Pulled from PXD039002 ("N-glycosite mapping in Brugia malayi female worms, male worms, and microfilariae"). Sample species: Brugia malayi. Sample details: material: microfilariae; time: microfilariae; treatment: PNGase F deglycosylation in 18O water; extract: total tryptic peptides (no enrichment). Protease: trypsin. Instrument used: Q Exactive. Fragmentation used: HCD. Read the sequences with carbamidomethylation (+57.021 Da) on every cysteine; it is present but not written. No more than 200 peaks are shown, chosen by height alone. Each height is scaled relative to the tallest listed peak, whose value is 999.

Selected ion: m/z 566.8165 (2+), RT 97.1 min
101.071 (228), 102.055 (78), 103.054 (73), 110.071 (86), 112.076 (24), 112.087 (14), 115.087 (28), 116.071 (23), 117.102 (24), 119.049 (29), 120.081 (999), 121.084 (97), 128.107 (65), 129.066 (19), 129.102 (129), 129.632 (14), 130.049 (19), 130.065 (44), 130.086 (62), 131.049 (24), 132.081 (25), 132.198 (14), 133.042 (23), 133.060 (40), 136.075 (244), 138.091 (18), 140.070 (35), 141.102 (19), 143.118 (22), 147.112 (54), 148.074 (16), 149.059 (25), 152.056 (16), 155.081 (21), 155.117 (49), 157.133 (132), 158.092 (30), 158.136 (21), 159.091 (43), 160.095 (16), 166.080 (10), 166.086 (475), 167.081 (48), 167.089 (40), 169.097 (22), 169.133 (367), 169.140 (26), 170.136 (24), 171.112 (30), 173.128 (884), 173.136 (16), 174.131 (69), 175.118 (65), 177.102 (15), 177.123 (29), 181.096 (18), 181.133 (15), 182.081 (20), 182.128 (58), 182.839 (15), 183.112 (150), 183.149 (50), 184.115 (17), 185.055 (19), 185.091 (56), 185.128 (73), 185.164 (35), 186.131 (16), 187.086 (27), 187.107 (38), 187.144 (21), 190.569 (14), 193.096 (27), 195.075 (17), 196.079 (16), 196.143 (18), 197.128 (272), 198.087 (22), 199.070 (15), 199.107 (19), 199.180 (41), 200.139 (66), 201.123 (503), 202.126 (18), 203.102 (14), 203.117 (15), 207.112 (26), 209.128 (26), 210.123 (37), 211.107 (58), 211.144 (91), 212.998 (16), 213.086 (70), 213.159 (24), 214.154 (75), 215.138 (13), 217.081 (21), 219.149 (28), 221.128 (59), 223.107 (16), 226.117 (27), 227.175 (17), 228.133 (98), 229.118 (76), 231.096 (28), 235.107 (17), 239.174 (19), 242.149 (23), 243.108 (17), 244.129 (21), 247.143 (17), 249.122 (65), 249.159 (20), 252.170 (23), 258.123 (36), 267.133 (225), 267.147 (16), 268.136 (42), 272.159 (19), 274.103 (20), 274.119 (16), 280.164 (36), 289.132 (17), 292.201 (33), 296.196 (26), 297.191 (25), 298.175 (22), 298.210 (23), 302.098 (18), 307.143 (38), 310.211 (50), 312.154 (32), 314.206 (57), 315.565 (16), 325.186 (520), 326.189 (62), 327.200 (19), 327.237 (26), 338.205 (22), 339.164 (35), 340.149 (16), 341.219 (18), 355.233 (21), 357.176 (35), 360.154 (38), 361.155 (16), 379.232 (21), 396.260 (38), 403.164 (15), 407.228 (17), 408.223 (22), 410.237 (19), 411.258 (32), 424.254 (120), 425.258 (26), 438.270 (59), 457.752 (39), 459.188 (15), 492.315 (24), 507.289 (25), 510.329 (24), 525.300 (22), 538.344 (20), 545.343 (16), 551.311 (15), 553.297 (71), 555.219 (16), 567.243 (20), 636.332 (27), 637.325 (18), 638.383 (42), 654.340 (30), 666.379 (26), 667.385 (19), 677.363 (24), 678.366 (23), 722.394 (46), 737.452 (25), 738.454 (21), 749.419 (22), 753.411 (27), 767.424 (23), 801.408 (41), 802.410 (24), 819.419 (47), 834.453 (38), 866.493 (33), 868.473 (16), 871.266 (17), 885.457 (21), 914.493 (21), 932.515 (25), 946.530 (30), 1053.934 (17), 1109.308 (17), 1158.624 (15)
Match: TVLPVQVETF
ID confidence: high
Also possible: -
PTMs: none
Elemental formula: C53H85N11O16
Error: +0.8 ppm
Explained intensity: 61%
Cleavages seen: 8 of 9
Neutral mass: 1131.618 Da
Cleavage: one end was not made by the enzyme
Identified fragments:
166.086 y1
267.133 y2
819.419 y7
201.123 b2
314.206 b3
411.258 b4
510.329 b5
638.383 b6
737.452 b7
866.493 b8
148.074 y1-H2O
249.122 y2-H2O
801.408 y7-H2O
914.493 y8-H2O
183.112 b2-H2O
296.196 b3-H2O
492.315 b5-H2O
173.128 a2
169.133 PV-CO internal
183.149 LP-CO internal
185.164 VL-CO internal
197.128 PV internal
200.139 VQ-CO internal
203.102 ET-CO internal
211.107 VE-H2O internal
211.144 LP internal
213.086 ET-H2O internal
213.159 VL internal
228.133 VQ internal
229.118 VE internal
231.096 ET internal
310.211 VLP internal
325.186 PVQ internal
327.200 VQV internal
339.164 QVE-H2O internal
357.176 QVE internal
424.254 PVQV internal
438.270 LPVQ internal
553.297 PVQVE internal
654.340 PVQVET internal
101.071 Imm-Q
102.055 Imm-E
120.081 Imm-F
121.084 Imm-F isotope
167.089 y1 isotope
170.136 PV-CO internal isotope
174.131 a2 isotope
184.115 b2-H2O isotope
202.126 b2 isotope
268.136 y2 isotope
326.189 PVQ internal isotope
425.258 PVQV internal isotope
738.454 b7 isotope
802.410 y7-H2O isotope